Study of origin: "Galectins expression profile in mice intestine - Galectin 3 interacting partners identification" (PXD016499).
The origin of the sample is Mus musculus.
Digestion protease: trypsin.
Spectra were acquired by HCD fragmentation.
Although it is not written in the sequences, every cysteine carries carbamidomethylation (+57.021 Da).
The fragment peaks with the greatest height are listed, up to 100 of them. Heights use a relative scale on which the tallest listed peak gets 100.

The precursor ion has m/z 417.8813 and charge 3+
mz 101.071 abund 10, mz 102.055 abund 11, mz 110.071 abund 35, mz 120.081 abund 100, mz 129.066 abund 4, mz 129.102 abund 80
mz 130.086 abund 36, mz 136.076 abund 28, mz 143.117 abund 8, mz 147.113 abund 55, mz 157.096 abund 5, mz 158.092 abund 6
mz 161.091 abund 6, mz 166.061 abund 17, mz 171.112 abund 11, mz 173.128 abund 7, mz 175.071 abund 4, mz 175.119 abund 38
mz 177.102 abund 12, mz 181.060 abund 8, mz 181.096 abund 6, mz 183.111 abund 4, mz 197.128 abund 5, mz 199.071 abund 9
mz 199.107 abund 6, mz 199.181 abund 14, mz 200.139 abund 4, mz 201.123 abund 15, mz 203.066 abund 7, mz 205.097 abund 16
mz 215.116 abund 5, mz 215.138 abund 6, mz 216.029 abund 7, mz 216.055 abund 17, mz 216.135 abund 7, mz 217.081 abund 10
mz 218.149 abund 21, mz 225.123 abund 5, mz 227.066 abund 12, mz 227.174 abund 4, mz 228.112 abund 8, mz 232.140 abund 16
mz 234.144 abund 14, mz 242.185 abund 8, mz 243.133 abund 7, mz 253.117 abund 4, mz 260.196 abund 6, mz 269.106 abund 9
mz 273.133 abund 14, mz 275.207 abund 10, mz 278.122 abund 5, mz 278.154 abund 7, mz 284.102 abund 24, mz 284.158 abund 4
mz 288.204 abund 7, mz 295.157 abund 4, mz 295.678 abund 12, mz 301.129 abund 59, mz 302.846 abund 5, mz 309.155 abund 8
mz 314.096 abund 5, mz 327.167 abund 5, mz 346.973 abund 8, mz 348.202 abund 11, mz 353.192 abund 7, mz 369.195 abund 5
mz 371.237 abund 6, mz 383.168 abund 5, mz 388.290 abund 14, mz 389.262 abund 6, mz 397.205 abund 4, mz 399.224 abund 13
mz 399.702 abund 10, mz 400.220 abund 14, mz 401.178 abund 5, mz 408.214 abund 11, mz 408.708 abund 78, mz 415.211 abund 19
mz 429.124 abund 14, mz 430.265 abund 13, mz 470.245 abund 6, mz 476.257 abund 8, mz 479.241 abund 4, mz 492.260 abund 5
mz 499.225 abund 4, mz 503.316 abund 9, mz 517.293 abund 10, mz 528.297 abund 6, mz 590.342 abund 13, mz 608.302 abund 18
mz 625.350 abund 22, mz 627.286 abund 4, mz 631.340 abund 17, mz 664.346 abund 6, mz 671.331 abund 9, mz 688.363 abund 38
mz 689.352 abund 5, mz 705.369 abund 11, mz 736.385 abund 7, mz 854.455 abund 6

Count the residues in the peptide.
10 residues in total.

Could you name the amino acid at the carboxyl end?
Lysine (K).

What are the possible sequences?
YHPTQPLHMK
Conf.: 99%

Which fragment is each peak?
101.071 imm. Q; 110.071 imm. H; 129.102 y(1)-H2O; 130.086 y(1)-NH3; 136.076 imm. Y; 147.113 y(1); 273.133 a(2); 278.154 y(2); 301.129 b(2); 309.155 int. PTQ-H2O; 327.167 int. PTQ; 348.202 int. PLH; 415.211 y(3); 476.257 y(8)²⁺; 479.241 int. PLHM; 499.225 b(4); 528.297 y(4); 625.350 y(5); 627.286 b(5); 736.385 y(6)-NH3; 854.455 y(7)

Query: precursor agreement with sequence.
Referenced to the computed m/z of 417.8816, the error is -0.8 ppm.

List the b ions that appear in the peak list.
b2, b4 and b5.

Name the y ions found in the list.
y1, y2, y3, y4, y5, y7 and y8.